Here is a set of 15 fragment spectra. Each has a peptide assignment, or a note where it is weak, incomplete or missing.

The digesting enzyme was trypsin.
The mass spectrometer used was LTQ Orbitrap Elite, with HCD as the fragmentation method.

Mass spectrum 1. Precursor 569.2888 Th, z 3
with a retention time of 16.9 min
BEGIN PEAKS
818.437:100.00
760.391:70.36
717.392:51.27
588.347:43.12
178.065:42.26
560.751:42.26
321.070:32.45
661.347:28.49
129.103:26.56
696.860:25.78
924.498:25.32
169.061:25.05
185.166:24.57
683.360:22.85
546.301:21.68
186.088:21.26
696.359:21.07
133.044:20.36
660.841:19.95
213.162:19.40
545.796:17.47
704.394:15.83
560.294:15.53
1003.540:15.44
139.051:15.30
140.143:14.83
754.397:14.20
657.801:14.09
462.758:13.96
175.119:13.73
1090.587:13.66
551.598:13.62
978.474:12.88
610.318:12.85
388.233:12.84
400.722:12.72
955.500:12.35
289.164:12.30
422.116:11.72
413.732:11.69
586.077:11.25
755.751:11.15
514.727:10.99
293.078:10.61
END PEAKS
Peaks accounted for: {"y1": 175.119, "y6": 704.394, "y10": 1090.587, "y10 2+": 545.796, "y11 2+": 610.318, "y12 2+": 660.841, "y13 2+": 696.359, "y15 2+": 760.391, "b2": 186.088, "b2-NH3": 169.061, "y10 2+ iso1": 546.301, "y12 2+ iso1": 661.347, "y13 2+ iso1": 696.860}
Suggested sequence: GQGAATESGNKDTSLIR as its M+1 isotope (98%)
Formula: C68H117N23O28; Bond coverage: 7 of 16; Precursor neutral mass: 1704.845 Da (M+1 peak)

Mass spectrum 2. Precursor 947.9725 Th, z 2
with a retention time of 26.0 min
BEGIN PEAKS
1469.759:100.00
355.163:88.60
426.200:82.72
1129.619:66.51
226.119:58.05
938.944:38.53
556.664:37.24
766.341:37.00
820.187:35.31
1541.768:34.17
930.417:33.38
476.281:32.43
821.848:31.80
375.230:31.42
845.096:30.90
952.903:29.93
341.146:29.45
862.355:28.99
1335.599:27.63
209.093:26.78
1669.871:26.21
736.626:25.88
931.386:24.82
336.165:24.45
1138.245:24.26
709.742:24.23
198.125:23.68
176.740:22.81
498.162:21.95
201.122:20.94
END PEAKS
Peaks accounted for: {"y3": 375.230, "y4": 476.281, "y10": 1129.619, "y13": 1469.759, "b2": 226.119, "b3": 355.163, "b4": 426.200, "b7": 766.341, "b2-NH3": 209.093, "a2": 198.125, "int(PDQ)": 341.146}
Suggested sequence: PQEAPDQPEQVTVTVEK (90%)
Formula: C81H131N21O31; Bond coverage: 6 of 16; Precursor neutral mass: 1893.930 Da

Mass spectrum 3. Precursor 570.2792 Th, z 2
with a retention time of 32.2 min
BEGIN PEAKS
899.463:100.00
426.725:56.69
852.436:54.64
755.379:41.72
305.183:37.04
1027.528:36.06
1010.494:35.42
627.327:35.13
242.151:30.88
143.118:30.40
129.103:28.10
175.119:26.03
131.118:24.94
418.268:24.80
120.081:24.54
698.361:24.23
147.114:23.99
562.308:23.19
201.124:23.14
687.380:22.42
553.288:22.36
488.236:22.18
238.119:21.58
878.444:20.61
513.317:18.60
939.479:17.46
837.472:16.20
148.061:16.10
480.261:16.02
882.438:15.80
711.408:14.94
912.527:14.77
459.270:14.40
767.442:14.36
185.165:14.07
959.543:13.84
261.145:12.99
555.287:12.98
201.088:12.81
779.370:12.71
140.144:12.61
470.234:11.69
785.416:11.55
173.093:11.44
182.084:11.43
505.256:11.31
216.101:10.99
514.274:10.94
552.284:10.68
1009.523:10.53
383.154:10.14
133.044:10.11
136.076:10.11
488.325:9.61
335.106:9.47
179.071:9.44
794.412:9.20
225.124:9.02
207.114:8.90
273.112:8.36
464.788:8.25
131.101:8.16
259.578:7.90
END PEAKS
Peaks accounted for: {"y1": 175.119, "y4": 480.261, "y5": 627.327, "y6": 698.361, "y7": 755.379, "y8": 852.436, "y8 2+": 426.725, "y9": 939.479, "y9 2+": 470.234, "y10": 1010.494, "b2": 201.088, "a2": 173.093, "immonium F": 120.081}
Suggested sequence: EASPGAFSAFR (99%)
Formula: C51H74N14O16; Bond coverage: 8 of 10; Precursor neutral mass: 1138.544 Da

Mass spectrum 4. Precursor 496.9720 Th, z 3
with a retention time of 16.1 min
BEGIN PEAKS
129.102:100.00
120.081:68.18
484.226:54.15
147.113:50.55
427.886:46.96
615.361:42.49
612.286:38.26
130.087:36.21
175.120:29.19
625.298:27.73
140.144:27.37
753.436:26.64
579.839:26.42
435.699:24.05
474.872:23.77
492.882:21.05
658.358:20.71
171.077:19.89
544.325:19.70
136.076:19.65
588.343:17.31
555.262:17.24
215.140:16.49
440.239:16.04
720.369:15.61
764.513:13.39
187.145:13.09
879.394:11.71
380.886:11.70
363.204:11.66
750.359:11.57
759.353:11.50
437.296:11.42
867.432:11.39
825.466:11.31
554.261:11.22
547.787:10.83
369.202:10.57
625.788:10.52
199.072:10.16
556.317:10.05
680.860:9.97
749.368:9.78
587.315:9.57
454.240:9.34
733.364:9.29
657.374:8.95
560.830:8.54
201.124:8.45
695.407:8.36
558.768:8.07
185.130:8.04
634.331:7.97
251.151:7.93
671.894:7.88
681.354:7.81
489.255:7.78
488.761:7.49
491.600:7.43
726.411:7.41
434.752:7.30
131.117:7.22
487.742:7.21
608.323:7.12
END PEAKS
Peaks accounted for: {"y1": 147.113, "y6": 588.343, "y7 2+": 363.204, "y10 2+": 560.830, "y12 2+": 695.407, "b6": 764.513, "b9 2+": 544.325, "b10 2+": 579.839, "b11 2+": 615.361, "b12 2+": 671.894, "y1-H2O": 129.102, "y1-NH3": 130.087}
Suggested sequence: VLRPLK(+57.02)HGEAALK (65%); or (+57.02)-VLRPLKHGEAALK (5%); or anything else (30%)
The fragments leave the site open.
Precursor neutral mass: 1487.894 Da

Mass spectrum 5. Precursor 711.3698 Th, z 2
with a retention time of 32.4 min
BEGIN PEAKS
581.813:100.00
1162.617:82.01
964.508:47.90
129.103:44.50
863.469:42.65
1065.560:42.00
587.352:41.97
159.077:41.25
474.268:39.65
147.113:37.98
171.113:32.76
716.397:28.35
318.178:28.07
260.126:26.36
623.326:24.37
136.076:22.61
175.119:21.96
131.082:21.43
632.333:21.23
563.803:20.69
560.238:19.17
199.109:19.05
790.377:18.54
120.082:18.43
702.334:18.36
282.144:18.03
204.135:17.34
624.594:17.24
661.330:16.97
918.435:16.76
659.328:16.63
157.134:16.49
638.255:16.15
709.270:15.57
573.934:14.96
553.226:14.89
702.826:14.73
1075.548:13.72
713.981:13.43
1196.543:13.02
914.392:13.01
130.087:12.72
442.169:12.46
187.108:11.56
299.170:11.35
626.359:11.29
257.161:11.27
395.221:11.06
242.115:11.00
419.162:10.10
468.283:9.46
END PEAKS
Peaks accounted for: {"y1": 147.113, "y2": 204.135, "y3": 318.178, "y5": 474.268, "y6": 587.352, "y7": 716.397, "y8": 863.469, "y9": 964.508, "y10": 1065.560, "y11": 1162.617, "y11 2+": 581.813, "y12 2+": 632.333, "b2": 159.077, "b3": 260.126, "y1-H2O": 129.103, "y1-NH3": 130.087, "y2-NH3": 187.108, "y12-H2O 2+": 623.326, "b3-H2O": 242.115, "a2": 131.082, "int(LG)": 171.113, "int(TP)": 199.109, "immonium F": 120.082}
Suggested sequence: SATPTTFELGVNGK (99%)
Formula: C62H100N16O22; Bond coverage: 11 of 13; Precursor neutral mass: 1420.725 Da

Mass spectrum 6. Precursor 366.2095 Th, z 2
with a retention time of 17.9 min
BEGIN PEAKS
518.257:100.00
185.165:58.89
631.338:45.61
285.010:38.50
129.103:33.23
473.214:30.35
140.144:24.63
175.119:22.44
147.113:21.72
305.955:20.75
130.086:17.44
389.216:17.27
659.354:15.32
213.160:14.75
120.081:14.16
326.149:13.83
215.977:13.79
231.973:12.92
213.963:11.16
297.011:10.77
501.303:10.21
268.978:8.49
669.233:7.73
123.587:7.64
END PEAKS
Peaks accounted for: {"y1": 147.113, "y4": 389.216, "y5": 518.257, "y6": 631.338, "b2": 213.160, "y1-H2O": 129.103, "y1-NH3": 130.086, "a2": 185.165}
Suggested sequence: VLEGNAK as its M+1 isotope (98%)
Formula: C31H55N9O11; Bond coverage: 4 of 6; Precursor neutral mass: 730.404 Da (M+1 peak)

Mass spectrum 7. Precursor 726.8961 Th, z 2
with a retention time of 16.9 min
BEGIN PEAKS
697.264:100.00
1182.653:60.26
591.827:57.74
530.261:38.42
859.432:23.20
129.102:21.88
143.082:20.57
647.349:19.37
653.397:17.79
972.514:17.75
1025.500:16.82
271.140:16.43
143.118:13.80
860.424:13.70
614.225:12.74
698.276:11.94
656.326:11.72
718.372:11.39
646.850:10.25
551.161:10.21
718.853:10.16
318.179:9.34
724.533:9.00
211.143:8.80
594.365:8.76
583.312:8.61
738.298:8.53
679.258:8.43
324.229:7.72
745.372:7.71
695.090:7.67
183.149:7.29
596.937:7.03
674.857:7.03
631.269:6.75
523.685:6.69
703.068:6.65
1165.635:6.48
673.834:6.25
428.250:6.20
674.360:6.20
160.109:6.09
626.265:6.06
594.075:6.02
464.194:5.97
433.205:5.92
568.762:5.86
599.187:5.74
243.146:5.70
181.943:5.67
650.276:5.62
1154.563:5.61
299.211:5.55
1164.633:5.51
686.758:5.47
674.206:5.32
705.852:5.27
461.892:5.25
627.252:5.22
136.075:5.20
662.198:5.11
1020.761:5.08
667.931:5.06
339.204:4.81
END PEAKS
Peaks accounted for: {"y3": 318.179, "y4": 433.205, "y5": 530.261, "y8": 859.432, "y9": 972.514, "y11": 1182.653, "y11 2+": 591.827, "b2": 143.082, "b3": 271.140, "b6": 594.365, "y1-H2O": 129.102, "y11-H2O": 1164.633, "y11-NH3": 1165.635, "y11-NH3 2+": 583.312, "y12-H2O 2+": 646.850, "y12-NH3 2+": 647.349, "a3": 243.146, "precursor-NH3 2+": 718.372, "int(PL-CO)": 183.149, "int(PL)": 211.143, "int(PLL)": 324.229, "int(QPL)": 339.204, "int(LLNS)": 428.250, "int(PLLNSK)": 653.397}
Suggested sequence: AAQPLLNSKPN(+0.98)GNK (95%)
Formula: C62H105N19O21; Bond coverage: 7 of 13; Precursor neutral mass: 1451.778 Da

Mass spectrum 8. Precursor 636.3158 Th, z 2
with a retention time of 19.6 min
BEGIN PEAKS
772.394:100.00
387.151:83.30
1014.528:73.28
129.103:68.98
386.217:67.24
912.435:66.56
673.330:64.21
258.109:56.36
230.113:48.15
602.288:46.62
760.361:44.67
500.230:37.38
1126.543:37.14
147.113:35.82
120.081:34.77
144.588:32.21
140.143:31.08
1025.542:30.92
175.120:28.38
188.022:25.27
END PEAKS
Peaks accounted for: {"y1": 175.120, "y3": 386.217, "y5": 602.288, "y6": 673.330, "y7": 772.394, "y9": 1014.528, "b2": 258.109, "b3": 387.151, "b4": 500.230, "y10-NH3": 1126.543, "a2": 230.113}
Suggested sequence: (+57.02)-AEEIVATDPNR (60%); or AE(+57.02)EIVATDPNR (10%); or anything else (30%)
The fragments leave the site open.
Precursor neutral mass: 1270.617 Da

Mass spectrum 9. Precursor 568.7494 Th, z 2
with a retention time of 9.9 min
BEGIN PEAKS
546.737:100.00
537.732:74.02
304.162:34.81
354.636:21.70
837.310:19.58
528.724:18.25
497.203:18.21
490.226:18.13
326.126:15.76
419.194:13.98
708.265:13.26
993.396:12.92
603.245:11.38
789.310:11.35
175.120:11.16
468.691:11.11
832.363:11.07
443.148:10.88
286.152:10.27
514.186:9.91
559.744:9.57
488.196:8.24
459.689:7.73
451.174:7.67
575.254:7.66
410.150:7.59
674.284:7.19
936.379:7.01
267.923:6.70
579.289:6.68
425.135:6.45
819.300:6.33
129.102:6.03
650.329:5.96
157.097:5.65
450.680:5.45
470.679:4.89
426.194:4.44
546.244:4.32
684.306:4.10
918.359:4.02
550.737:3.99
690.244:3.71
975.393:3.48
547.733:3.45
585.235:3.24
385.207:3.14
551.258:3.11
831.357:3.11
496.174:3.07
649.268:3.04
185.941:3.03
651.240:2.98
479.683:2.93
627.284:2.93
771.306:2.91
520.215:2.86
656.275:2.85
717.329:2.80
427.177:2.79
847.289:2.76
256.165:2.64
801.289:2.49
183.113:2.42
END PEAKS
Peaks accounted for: none
Suggested sequence: unassigned
Precursor neutral mass: 1135.484 Da

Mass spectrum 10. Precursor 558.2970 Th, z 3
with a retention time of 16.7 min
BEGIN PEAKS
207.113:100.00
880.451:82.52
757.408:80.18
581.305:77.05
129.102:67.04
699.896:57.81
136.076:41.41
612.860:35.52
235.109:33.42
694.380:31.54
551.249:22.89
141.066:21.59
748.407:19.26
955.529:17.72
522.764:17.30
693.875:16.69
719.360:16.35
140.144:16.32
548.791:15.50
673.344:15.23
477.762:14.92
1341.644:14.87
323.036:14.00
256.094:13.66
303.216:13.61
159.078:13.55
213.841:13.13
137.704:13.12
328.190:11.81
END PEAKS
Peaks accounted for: {"y2": 303.216, "y8": 955.529, "y10 2+": 612.860, "y12 2+": 699.896, "y13 2+": 757.408, "b2": 159.078, "y1-H2O": 129.102, "y13-H2O 2+": 748.407, "b2-H2O": 141.066, "b3-H2O": 256.094}
Suggested sequence: GTDSSIRPQQALDRK as its M+1 isotope (90%)
Formula: C68H118N24O25; Bond coverage: 5 of 14; Precursor neutral mass: 1671.869 Da (M+1 peak)

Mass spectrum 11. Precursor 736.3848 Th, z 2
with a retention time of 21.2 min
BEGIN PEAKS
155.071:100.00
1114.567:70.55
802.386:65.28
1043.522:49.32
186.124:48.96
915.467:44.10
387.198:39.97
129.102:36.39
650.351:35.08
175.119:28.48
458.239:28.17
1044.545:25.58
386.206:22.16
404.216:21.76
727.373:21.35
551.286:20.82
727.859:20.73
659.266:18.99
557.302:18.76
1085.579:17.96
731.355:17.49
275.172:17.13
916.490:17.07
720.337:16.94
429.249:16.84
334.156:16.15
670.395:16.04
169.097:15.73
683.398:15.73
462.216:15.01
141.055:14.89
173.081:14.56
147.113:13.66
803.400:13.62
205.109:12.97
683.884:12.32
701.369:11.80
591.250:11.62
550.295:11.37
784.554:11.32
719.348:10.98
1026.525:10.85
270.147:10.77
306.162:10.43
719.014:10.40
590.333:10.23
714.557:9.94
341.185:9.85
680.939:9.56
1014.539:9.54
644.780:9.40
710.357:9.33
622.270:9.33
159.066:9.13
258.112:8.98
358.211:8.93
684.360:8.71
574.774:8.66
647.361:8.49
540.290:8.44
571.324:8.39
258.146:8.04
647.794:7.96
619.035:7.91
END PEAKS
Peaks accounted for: {"y1": 175.119, "y3": 387.198, "y4": 458.239, "y5": 571.324, "y6": 731.355, "y7": 802.386, "y8": 915.467, "y9": 1043.522, "y10": 1114.567, "y11 2+": 650.351, "b3": 358.211, "b4": 429.249, "b5": 557.302, "b6": 670.395, "b9": 1014.539, "b10": 1085.579, "b3-NH3": 341.185, "precursor-H2O 2+": 727.373, "int(AP)": 169.097}
Suggested sequence: ATK(+57.02)AQIAC(+57.02)LAPDR (75%); or anything else (25%)
Precursor neutral mass: 1470.755 Da

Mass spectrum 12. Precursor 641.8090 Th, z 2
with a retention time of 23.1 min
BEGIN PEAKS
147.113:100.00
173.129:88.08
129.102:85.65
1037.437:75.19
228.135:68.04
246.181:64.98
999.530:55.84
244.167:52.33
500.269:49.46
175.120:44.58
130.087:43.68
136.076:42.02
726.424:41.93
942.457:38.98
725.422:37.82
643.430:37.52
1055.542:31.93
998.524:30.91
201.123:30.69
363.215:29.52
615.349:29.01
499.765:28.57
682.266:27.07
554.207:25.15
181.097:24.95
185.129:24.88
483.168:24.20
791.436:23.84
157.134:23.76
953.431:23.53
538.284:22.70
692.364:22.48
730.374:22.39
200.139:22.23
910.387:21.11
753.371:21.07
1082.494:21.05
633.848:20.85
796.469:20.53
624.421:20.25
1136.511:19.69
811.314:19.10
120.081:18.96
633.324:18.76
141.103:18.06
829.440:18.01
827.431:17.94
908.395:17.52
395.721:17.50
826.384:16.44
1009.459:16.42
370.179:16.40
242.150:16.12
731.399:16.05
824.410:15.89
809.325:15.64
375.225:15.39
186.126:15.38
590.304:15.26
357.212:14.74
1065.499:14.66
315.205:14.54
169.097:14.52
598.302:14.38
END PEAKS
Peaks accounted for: {"y1": 147.113, "y2": 246.181, "y3": 375.225, "y7": 753.371, "y8": 824.410, "y10": 1082.494, "b2": 201.123, "b8": 809.325, "b9": 908.395, "b10": 1037.437, "b11": 1136.511, "y1-H2O": 129.102, "y1-NH3": 130.087, "y3-H2O": 357.212, "a2": 173.129}
Suggested sequence: SLEEAGAEVEVK plus a sodium ion in place of a proton (+21.982 Da), site not determined (90%)
Precursor neutral mass: 1281.603 Da

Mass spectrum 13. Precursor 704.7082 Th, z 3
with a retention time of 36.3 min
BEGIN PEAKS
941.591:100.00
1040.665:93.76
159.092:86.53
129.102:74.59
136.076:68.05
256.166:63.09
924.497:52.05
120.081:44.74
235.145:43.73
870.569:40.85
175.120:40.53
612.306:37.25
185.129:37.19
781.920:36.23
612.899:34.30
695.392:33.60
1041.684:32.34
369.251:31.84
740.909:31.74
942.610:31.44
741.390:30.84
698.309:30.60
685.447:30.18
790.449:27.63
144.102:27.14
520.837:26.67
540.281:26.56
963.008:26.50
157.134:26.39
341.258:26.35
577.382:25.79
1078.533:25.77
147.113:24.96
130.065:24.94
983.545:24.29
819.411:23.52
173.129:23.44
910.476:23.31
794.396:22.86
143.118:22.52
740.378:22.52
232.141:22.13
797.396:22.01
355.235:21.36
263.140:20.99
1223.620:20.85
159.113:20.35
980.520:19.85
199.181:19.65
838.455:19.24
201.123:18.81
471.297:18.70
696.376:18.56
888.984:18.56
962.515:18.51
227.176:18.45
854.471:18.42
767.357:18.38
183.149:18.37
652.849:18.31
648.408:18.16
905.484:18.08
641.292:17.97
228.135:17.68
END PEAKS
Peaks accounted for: {"y1": 175.120, "y4": 540.281, "y6": 740.378, "y13 2+": 740.909, "y14 2+": 790.449, "y15 2+": 854.471, "y17 2+": 962.515, "y14-NH3 2+": 781.920, "y17 2+ iso1": 963.008}
Suggested sequence: STDTQVTGLKDLLAQ(+0.98)HEVR (55%); or anything else (45%)
Precursor neutral mass: 2111.103 Da

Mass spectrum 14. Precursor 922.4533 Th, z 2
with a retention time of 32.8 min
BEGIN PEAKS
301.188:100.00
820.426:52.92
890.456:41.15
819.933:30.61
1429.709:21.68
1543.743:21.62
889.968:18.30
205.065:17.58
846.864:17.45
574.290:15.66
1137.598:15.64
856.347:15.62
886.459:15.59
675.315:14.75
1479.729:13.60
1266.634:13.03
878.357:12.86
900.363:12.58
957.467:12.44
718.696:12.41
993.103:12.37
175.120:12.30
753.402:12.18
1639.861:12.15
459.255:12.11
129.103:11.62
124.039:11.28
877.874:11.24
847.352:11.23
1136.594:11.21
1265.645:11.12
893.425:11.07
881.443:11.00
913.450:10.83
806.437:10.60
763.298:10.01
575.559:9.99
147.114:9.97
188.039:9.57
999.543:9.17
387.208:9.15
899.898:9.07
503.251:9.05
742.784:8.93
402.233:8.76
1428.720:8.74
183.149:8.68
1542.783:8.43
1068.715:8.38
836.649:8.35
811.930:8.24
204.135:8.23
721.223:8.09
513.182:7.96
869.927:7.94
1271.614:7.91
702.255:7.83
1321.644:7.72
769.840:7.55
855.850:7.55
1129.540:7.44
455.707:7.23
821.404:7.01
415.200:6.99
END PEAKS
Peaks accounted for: {"y1": 147.114, "y2": 204.135, "y3": 301.188, "y4": 402.233, "y5": 459.255, "y6": 574.290, "y11": 1137.598, "y12": 1266.634, "y13": 1429.709, "y14": 1542.783, "y15": 1639.861, "y15 2+": 820.426, "b2": 205.065, "b4": 415.200, "b8": 957.467, "b14": 1543.743, "y1-H2O": 129.103, "b12-CH4SO": 1321.644, "a4": 387.208, "precursor-CH4SO 2+": 890.456, "precursor-H2O 2+": 913.450, "int(PLYE)": 503.251, "int(PLYEHI)": 753.402}
Suggested sequence: GM(+15.99)PLYEHIAELN(+0.98)GTPGK (80%); or anything else (20%)
Precursor neutral mass: 1842.892 Da

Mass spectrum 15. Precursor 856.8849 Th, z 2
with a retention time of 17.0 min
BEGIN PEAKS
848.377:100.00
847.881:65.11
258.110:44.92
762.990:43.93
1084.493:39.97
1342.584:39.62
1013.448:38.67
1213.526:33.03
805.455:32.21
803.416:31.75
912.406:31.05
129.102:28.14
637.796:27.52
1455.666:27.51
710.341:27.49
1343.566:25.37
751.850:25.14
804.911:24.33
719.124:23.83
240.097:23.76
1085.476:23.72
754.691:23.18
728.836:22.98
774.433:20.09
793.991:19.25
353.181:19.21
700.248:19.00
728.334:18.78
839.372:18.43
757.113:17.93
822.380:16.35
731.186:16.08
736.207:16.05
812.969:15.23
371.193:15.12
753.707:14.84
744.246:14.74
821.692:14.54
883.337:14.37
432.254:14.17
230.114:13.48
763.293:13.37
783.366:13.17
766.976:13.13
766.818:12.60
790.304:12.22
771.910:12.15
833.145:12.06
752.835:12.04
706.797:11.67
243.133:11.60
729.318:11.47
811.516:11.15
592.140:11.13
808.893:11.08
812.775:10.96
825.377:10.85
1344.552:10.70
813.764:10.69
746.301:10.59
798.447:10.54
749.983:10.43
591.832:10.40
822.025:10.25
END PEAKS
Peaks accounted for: {"y3": 432.254, "y5": 710.341, "y6": 825.377, "y7": 912.406, "y8": 1013.448, "y9": 1084.493, "y10": 1213.526, "y11": 1342.584, "y12": 1455.666, "y12 2+": 728.334, "b2": 258.110, "b3": 371.193, "y1-H2O": 129.102, "b2-H2O": 240.097, "b3-H2O": 353.181, "b7-H2O": 783.366, "a2": 230.114, "precursor-H2O 2+": 847.881, "precursor-NH3 2+": 848.377, "int(IE)": 243.133, "y12 2+ iso1": 728.836}
Suggested sequence: Q(+0.98)QIEEATSDYDREK (80%); or QQ(+0.98)IEEATSDYDREK (15%)
The fragments leave the site open.
Precursor neutral mass: 1711.755 Da